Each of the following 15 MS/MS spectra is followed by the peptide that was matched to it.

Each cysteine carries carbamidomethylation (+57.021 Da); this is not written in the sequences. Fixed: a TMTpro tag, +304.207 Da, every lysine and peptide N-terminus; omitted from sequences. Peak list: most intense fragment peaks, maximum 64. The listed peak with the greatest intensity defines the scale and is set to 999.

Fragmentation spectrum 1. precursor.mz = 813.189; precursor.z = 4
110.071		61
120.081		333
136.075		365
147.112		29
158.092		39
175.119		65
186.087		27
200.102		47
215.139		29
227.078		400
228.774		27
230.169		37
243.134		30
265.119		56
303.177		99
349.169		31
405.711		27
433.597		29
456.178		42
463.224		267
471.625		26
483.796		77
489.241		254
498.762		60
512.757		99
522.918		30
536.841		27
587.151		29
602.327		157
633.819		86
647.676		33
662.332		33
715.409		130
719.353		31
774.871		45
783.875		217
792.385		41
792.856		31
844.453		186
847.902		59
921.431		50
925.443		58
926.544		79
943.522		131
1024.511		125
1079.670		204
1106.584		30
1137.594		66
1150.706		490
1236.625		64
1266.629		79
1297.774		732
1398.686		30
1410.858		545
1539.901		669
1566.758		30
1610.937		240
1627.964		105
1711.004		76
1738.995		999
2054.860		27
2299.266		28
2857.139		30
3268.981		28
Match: NKDIAFLEAQIYEYVEILGEQR
Confidence: very likely
Chemical formula: C136[13C]14H235N31[15N]4O44
Monoisotopic mass: 3248.7578 Da
Annotated peaks: 1738.995 = b10, 1297.774 = b6, 1539.901 = b8, 1410.858 = b7, 1150.706 = b5, 136.075 = immonium Y, 120.081 = immonium F, 489.241 = y4, 1610.937 = b9, 1079.670 = b4, 844.453 = y7, 602.327 = y5, 943.522 = y8, 715.409 = y6, 303.177 = y2, 926.544 = b11 2+, 483.796 = b3 2+, 1711.004 = a10, 175.119 = y1, 200.102 = int AQ, 456.178 = int YEY, 158.092 = y1-NH3, 1398.686 = y11, 243.134 = int LE, 1106.584 = y9, 215.139 = int LE-CO

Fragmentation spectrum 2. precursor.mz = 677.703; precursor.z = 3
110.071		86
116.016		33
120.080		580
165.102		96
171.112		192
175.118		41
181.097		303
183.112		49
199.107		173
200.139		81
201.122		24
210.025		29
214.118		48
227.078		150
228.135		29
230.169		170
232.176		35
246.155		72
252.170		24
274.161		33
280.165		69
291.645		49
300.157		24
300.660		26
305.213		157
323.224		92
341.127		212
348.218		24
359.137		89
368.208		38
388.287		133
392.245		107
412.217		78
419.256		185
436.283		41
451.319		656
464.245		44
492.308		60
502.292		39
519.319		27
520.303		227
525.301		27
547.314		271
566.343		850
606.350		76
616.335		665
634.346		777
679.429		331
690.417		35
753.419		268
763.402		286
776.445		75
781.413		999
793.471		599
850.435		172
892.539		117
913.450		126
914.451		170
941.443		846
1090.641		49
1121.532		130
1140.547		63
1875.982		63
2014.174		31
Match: NQSFCPTVNLDK
Confidence: very likely
Chemical formula: C76[13C]14H145N19[15N]4O27S
Monoisotopic mass: 2030.0752 Da
Annotated peaks: 781.413 = b4, 566.343 = y2, 941.443 = b5, 634.346 = b3, 616.335 = b3-H2O, 451.319 = y1, 793.471 = y4, 120.080 = immonium F, 679.429 = y3, 181.097 = int PT-H2O, 763.402 = b4-H2O, 547.314 = b2, 753.419 = a4, 341.127 = int CPT-H2O, 171.112 = int PT-CO, 419.256 = b1, 199.107 = int PT, 305.213 = tag ion, 1121.532 = b7-H2O, 913.450 = a5, 892.539 = y5, 359.137 = int CPT, 200.139 = int NL-CO, 412.217 = int PTVN, 606.350 = a3, 776.445 = y4-NH3, 183.112 = int TV-H2O, 1090.641 = y7, 214.118 = int VN, 228.135 = int NL, 519.319 = a2, 525.301 = int PTVNL, 201.122 = int TV

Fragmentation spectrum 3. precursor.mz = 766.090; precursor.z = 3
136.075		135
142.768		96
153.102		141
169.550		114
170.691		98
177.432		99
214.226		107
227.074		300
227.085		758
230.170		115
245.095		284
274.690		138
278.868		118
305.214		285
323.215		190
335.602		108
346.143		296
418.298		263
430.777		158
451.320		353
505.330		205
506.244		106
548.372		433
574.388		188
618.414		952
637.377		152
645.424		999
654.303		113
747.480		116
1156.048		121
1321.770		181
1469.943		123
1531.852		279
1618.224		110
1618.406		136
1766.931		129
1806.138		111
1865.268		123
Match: ISLPGQM(+15.99)TGTPM(+15.99)TPPK
Confidence: very likely
Chemical formula: C88[13C]14H172N20[15N]4O30S2
Monoisotopic mass: 2295.2464 Da
Protein match: Golgi reassembly stacking protein 2 (Gorasp2, A0A8I6A616)
Residues: 213-228
Annotated peaks: 645.424 = y3, 618.414 = b3, 548.372 = y2, 451.320 = y1, 346.143 = int TPM(+15.99), 305.214 = tag ion, 245.095 = int PM(+15.99), 418.298 = b1, 505.330 = b2, 323.215 = y3 2+, 274.690 = y2 2+

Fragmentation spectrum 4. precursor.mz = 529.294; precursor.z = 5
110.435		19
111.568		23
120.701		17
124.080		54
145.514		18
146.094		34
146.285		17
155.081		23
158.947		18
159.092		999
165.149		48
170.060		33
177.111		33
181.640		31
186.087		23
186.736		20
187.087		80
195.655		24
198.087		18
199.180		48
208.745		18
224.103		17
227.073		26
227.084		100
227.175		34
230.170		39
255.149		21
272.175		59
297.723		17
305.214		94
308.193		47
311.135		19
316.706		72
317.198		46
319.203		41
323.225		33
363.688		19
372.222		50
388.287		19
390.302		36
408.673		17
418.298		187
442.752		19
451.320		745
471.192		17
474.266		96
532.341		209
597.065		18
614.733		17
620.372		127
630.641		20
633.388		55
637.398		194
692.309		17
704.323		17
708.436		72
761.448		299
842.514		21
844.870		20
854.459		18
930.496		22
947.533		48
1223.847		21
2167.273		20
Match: INTQWLLTSGTTEANAWK
Confidence: very likely
Chemical formula: C107[13C]14H190N26[15N]4O35
Monoisotopic mass: 2641.4361 Da
Protein match: Streptavidin (P22629)
Residues: 128-145
Annotated peaks: 159.092 = immonium W, 451.320 = y1, 761.448 = b4, 532.341 = b2, 637.398 = y2, 418.298 = b1, 620.372 = y2-NH3, 305.214 = tag ion, 708.436 = y3, 633.388 = b3, 199.180 = int LL-CO, 947.533 = b5, 319.203 = y2 2+, 390.302 = a1, 227.175 = int LL, 186.087 = int AN, 930.496 = b5-NH3

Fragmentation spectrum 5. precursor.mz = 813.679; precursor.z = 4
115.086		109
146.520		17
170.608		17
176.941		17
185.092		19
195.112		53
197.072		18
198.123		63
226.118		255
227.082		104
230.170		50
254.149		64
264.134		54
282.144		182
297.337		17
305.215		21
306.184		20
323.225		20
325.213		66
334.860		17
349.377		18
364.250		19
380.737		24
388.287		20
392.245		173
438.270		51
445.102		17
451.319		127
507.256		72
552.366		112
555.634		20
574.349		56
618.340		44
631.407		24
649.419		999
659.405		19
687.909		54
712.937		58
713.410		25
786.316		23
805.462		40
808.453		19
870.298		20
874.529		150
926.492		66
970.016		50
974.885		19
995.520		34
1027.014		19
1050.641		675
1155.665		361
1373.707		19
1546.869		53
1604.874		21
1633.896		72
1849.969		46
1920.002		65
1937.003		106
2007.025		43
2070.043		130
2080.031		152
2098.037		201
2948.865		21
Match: SPEKPPQSSSSESCPPSPQPTK
Confidence: near certain
Chemical formula: C121[13C]21H230N30[15N]6O47S
Monoisotopic mass: 3250.6961 Da
Protein match: Serine/arginine repetitive matrix 2 (Srrm2, A0A8I6A2Y2)
Residues: 405-426
Annotated peaks: 649.419 = y3, 1050.641 = b4, 1155.665 = y8, 226.118 = int PQ, 282.144 = int PPS, 392.245 = b1, 874.529 = y5, 451.319 = y1, 552.366 = y2, 1937.003 = b13, 1633.896 = b10, 507.256 = int PPSPQ, 325.213 = y3 2+, 198.123 = int PQ-CO, 574.349 = b5 2+, 264.134 = int PPS-H2O, 1546.869 = b9, 195.112 = int PP, 1849.969 = b12, 618.340 = b3, 631.407 = y3-H2O, 305.215 = tag ion, 808.453 = b10-H2O 2+, 364.250 = a1, 659.405 = int PEK, 185.092 = int PS

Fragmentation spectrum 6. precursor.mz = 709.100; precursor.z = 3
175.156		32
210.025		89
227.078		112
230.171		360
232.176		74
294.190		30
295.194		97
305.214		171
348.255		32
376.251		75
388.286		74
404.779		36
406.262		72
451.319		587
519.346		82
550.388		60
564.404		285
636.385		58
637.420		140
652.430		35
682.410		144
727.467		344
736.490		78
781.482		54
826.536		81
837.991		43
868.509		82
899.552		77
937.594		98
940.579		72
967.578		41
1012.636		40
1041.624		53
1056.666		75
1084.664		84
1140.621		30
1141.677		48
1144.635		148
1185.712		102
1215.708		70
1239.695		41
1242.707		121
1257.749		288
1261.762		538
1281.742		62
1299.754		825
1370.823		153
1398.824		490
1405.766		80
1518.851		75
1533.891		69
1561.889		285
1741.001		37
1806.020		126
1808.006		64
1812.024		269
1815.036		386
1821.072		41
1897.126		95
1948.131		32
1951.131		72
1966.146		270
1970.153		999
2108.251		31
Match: AKEFTNVYIK
Confidence: near certain
Chemical formula: C81[13C]21H164N16[15N]6O25
Monoisotopic mass: 2124.2765 Da
Annotated peaks: 1299.754 = b6, 451.319 = y1, 1398.824 = b7, 727.467 = y3, 1561.889 = b8, 564.404 = y2, 305.214 = tag ion, 1370.823 = a7, 1185.712 = b5, 937.594 = b3, 1084.664 = b4, 826.536 = y4, 1056.666 = a4, 376.251 = b1, 940.579 = y5, 1533.891 = a8, 1281.742 = b6-H2O, 1041.624 = y6, 837.991 = b9 2+, 404.779 = b2 2+, 348.255 = a1

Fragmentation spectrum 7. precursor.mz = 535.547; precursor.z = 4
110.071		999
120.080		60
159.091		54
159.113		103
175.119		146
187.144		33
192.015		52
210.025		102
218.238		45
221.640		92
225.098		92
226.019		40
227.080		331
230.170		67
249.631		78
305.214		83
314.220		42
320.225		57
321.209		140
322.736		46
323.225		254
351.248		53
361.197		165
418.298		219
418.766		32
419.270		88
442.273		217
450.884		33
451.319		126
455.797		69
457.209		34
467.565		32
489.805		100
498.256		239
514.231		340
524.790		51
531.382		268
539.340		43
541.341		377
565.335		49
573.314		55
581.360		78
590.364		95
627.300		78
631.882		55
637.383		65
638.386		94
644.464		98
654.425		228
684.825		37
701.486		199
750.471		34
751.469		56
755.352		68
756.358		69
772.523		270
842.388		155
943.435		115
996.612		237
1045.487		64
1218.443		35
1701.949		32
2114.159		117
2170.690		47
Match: LILGAHSVTTSGAEHWR
Confidence: near certain
Chemical formula: C89[13C]7H152N26[15N]2O27
Monoisotopic mass: 2138.1557 Da
Protein match: Synaptotagmin-11 (Syt11, O08835)
Residues: 395-411
Annotated peaks: 110.071 = immonium H, 514.231 = y9-NH3 2+, 772.523 = b5, 531.382 = b2, 498.256 = y3, 996.612 = b7, 418.298 = b1, 701.486 = b4, 361.197 = y2, 842.388 = y7, 175.119 = y1, 943.435 = y8, 489.805 = b7-H2O 2+, 644.464 = b3, 225.098 = int HS, 305.214 = tag ion, 249.631 = y3 2+, 627.300 = y4, 755.352 = y6, 159.091 = immonium W, 539.340 = b8-H2O 2+

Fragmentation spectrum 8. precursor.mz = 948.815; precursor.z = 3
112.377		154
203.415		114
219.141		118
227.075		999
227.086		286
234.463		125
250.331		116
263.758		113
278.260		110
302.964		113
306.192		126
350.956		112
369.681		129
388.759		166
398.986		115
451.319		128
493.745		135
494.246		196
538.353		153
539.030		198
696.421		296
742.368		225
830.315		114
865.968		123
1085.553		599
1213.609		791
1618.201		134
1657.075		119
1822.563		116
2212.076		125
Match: VAHSDDGVQWTVYEEQGTSK
Confidence: very likely
Chemical formula: C112[13C]14H192N28[15N]4O42
Monoisotopic mass: 2843.4223 Da
Protein match: Lactadherin (Mfge8, P70490)
Residues: 363-382
Annotated peaks: 1213.609 = b9, 1085.553 = b8, 696.421 = y4, 538.353 = y2, 493.745 = b7 2+, 451.319 = y1

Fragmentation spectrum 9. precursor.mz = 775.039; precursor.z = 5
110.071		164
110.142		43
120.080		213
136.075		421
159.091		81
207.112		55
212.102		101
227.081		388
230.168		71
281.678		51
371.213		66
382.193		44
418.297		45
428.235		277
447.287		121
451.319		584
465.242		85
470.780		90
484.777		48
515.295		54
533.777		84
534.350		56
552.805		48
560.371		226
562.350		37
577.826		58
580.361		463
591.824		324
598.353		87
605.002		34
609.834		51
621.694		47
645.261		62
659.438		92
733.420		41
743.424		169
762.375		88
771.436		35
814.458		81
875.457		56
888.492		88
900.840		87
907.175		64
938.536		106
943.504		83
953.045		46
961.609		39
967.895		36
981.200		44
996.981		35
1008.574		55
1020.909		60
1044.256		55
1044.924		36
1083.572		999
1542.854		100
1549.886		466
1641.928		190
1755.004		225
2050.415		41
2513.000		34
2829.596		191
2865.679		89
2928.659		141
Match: AALVGGTTM(+15.99)IIGHVLPDKETSLVEAYEK
Confidence: very likely
Chemical formula: C155[13C]21H291N35[15N]6O52S
Monoisotopic mass: 3870.1634 Da
Protein match: Dihydropyrimidinase-related protein 5 (Dpysl5, Q9JHU0)
Residues: 88-115
Annotated peaks: 451.319 = y1, 580.361 = y2, 136.075 = immonium Y, 560.371 = b3, 1755.004 = b15, 2829.596 = b22, 1641.928 = b14, 743.424 = y3, 110.071 = immonium H, 2928.659 = b23, 447.287 = b2, 1542.854 = b13, 659.438 = b4, 943.504 = y5, 814.458 = y4, 281.678 = y2-H2O 2+, 953.045 = y11 2+, 562.350 = y2-H2O, 771.436 = p-H2O 5+

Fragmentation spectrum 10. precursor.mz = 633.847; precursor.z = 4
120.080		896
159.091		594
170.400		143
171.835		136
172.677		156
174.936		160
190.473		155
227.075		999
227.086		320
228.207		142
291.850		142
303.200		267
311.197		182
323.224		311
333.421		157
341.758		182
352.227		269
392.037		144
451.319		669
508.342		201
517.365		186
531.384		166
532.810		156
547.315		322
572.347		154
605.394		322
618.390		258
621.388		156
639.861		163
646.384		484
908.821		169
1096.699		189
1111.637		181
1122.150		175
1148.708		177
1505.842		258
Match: ELAAICDVFVENYVPGK
Confidence: very likely
Chemical formula: C103[13C]14H184N22[15N]4O33S
Monoisotopic mass: 2531.3591 Da
Annotated peaks: 120.080 = immonium F, 451.319 = y1, 605.394 = y3, 303.200 = y3 2+, 508.342 = y2

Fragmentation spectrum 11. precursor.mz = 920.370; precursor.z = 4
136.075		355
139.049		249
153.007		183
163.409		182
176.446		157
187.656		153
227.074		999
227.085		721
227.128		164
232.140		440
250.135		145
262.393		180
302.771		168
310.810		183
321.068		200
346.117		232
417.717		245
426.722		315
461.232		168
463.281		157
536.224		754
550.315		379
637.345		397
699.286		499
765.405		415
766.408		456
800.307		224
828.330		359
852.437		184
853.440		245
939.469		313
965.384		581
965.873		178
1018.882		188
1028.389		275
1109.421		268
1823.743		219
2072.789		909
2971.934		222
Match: TGSSQSSCCGQYGSGGSQSCSNGQHEYGSCGR
Confidence: very likely
Chemical formula: C134[13C]7H217N47[15N]2O59S4
Monoisotopic mass: 3677.4545 Da
Protein match: Filaggrin-2 (FLG2, Q5D862)
Residues: 372-403
Annotated peaks: 536.224 = y5, 965.384 = y8, 699.286 = y6, 232.140 = y2, 765.405 = b5, 637.345 = b4, 550.315 = b3, 828.330 = y7, 136.075 = immonium Y, 939.469 = b7, 1109.421 = y21-NH3 2+, 346.117 = int CGQ, 321.068 = int CC, 852.437 = b6, 463.281 = b2

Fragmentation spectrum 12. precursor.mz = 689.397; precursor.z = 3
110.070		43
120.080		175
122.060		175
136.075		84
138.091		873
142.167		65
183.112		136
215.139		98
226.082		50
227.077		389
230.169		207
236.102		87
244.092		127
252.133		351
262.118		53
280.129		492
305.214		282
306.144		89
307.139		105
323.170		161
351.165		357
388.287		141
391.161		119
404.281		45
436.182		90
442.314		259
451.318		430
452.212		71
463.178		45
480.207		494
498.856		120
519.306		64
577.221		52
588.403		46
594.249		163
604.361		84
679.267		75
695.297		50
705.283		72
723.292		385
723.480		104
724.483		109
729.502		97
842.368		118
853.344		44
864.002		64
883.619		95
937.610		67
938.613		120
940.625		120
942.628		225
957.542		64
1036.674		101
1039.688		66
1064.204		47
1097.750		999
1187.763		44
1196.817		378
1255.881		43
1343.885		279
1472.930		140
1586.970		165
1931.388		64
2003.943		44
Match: TPM(+15.99)DM(+15.99)GTIKK
Confidence: very likely
Chemical formula: C71[13C]21H159N15[15N]6O26S2
Monoisotopic mass: 2065.1733 Da
Protein match: Bromodomain containing 4 (Brd4, D3ZGX8)
Residues: 352-361
Annotated peaks: 1097.750 = y4, 451.318 = y1, 305.214 = tag ion, 442.314 = y2 2+, 498.856 = y3 2+, 883.619 = y2

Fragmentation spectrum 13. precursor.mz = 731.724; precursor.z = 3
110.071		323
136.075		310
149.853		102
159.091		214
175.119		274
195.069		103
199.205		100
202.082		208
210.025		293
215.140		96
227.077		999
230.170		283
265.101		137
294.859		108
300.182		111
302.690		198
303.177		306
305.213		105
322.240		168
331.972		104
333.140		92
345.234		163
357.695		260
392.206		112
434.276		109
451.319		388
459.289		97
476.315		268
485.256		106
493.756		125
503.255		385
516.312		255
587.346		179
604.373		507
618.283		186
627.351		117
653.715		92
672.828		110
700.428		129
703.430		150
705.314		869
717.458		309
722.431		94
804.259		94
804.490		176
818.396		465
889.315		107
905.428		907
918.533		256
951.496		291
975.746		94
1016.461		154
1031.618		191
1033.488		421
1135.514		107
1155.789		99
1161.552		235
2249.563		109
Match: GELISNIPQANM(+15.99)SLETR
Confidence: very likely
Chemical formula: C86[13C]7H158N24[15N]2O32S
Monoisotopic mass: 2192.1432 Da
Annotated peaks: 604.373 = b3, 717.458 = b4, 175.119 = y1, 918.533 = b6, 1031.618 = b7, 804.490 = b5

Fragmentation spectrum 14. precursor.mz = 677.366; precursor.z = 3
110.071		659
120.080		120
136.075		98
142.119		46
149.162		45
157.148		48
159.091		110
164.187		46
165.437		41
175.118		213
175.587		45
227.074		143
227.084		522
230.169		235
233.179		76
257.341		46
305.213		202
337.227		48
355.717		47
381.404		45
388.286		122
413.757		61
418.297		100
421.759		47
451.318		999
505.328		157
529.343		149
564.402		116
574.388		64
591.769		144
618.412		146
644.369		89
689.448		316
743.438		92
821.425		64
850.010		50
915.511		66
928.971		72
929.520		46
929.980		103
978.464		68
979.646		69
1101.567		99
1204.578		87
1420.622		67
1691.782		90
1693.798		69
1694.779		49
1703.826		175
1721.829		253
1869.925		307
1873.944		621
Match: ISLAHCDWVDGLALR
Confidence: near certain
Chemical formula: C84[13C]7H145N23[15N]2O25S
Monoisotopic mass: 2029.0740 Da
Protein match: F-box/LRR-repeat protein 15 (Fbxl15, D4ABB4)
Residues: 145-159
Annotated peaks: 110.071 = immonium H, 689.448 = b4, 175.118 = y1, 305.213 = tag ion, 505.328 = b2, 529.343 = y5, 618.412 = b3, 159.091 = immonium W, 418.297 = b1, 1101.567 = b7, 743.438 = y7, 644.369 = y6, 1204.578 = y10, 413.757 = b5 2+, 929.520 = y8

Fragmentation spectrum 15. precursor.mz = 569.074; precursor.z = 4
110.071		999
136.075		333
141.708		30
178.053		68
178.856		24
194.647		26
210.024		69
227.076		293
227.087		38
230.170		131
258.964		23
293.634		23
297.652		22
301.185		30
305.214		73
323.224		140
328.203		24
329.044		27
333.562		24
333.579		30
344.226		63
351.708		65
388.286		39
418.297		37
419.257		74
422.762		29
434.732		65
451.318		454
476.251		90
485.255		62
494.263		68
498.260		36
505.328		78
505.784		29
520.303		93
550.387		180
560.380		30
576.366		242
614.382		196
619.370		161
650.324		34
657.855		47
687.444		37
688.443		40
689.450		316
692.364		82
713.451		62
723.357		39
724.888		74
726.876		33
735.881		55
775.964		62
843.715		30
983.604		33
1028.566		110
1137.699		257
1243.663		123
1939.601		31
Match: TVAIHSDVDASSVHVK
Confidence: very likely
Chemical formula: C87[13C]14H167N23[15N]4O31
Monoisotopic mass: 2272.2672 Da
Protein match: Propionyl-CoA carboxylase alpha chain, mitochondrial (Pcca, P14882)
Residues: 98-113
Annotated peaks: 110.071 = immonium H, 451.318 = y1, 689.450 = b4, 576.366 = b3, 550.387 = y2, 1028.566 = b7, 505.328 = b2, 305.214 = tag ion, 344.226 = y3 2+, 687.444 = y3, 505.784 = b7-H2O 2+

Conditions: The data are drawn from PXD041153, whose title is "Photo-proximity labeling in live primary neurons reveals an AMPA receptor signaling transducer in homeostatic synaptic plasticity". Origin (species): Rattus norvegicus. Photo-proximity labeling with antibody-conjugated flavin photocatalysts was used in live primary rat neurons to biotinylate and recover proteins near the GluA1 subunit of AMPA receptors. Enriched proteins were quantified by TMT multiplexed proteomics to find interactors, leading to a calcium sensor involved in homeostatic plasticity. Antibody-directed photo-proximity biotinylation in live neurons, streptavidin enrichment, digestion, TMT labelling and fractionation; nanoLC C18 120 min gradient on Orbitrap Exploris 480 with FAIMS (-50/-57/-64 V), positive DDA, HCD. Digest: trypsin. Instrument: Orbitrap Exploris 480. Where isotope peaks gave a fragment's charge, it was converted to its singly charged m/z.